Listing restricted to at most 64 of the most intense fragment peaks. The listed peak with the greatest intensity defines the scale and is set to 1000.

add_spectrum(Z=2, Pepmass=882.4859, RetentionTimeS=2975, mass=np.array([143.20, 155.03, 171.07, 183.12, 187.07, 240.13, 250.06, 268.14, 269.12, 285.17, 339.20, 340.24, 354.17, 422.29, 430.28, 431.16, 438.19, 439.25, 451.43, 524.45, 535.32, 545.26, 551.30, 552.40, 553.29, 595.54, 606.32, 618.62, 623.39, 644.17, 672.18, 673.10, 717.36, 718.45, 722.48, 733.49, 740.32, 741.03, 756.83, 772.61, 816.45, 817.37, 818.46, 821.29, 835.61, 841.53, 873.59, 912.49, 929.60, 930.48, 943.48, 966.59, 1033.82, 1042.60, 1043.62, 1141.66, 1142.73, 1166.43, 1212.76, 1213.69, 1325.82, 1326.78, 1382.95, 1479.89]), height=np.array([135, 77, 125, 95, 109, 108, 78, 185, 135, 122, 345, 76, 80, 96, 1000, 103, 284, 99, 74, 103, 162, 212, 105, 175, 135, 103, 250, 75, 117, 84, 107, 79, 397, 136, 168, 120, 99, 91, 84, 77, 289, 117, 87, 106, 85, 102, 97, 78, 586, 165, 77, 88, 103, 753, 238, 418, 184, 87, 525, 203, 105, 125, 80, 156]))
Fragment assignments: [(143.20, "a2"), (171.07, "b2"), (268.14, "b3-NH3"), (285.17, "b3"), (354.17, "a4"), (422.29, "b5-NH3"), (430.28, "y4"), (431.16, "y4+i"), (439.25, "b5"), (524.45, "a6"), (535.32, "b6-NH3"), (545.26, "y5"), (552.40, "b6"), (606.32, "b7-NH3"), (623.39, "b7"), (717.36, "y7"), (718.45, "y7+i"), (722.48, "b8"), (816.45, "y8"), (817.37, "y8+i"), (835.61, "b9"), (873.59, "prec-H2O^2"), (912.49, "y9-NH3"), (929.60, "y9"), (930.48, "y9+i"), (1042.60, "y10"), (1043.62, "y10+i"), (1141.66, "y11"), (1142.73, "y11+i"), (1212.76, "y12"), (1213.69, "y12+i"), (1325.82, "y13"), (1382.95, "y14"), (1479.89, "y15")]
Assignment: GINPGLAVIIVGDDPASR, 99%
Calculated monoisotopic mass: 1762.9577 Da
Error: -0.3 ppm
Share of listed intensity explained: 70%
Bonds covered: 12 of 17
Source protein: Bifunctional protein FolD (folD, B8I761)
Organism: Ruminiclostridium cellulolyticum
Measured neutral mass: 1762.957 Da
Order not shown by the fragments: G1-I2, G12-D13, P15-R18

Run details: The sample: organism: Ruminiclostridium cellulolyticum + Desulfovibrio vulgaris + Methanospirillum hungatei + Methanosaeta concilii; strain: H10 + Hildenborough + JF-1 + GP6; material: cells (quad-culture cell pellet); medium: modified VM medium with 10 g/L cellulose. The sample was digested using trypsin. Acquisition: HCD on LTQ Orbitrap Elite. Low-resolution MS/MS; allow 0.5 m/z on fragment masses.